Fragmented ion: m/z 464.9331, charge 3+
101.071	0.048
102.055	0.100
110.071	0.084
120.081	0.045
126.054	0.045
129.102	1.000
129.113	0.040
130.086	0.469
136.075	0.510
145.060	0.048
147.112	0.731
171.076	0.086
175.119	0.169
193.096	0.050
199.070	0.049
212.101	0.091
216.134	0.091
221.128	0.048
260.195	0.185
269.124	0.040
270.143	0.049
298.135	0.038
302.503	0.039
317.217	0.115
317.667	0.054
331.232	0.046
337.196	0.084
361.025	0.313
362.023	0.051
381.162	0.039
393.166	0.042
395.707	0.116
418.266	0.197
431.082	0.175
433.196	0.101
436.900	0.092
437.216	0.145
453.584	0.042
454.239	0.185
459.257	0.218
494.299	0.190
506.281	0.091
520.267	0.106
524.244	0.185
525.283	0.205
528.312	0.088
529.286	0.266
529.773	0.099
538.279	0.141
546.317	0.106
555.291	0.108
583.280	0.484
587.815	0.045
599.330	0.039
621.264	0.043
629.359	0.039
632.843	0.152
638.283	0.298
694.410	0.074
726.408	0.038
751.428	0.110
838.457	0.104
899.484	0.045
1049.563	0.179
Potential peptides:
1) KSKPNSGSLYAIK	99%
Monoisotopic mass: 1391.7773 Da
Precursor mass error: +0.1 ppm
Explained intensity: 46%
Bond coverage: 10 of 12
Precursor neutral mass: 1391.777 Da
Order taken from the database: P4-N5, S8-L9
Peak labels:
ion	m/z
y1-H2O	129.102
y1	147.112
Imm-Y	136.075
y1-NH3	130.086
parent-NH3+++	459.257
y10++	525.283
y4	494.299
y2	260.195
y10	1049.563
y12++	632.843
y7	751.428
y8	838.457
b2	216.134
y6	694.410
y3	331.232
b9	899.484

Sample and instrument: Biological source: Nasonia vitripennis. Protease for the digest: trypsin. MS used: Q Exactive HF.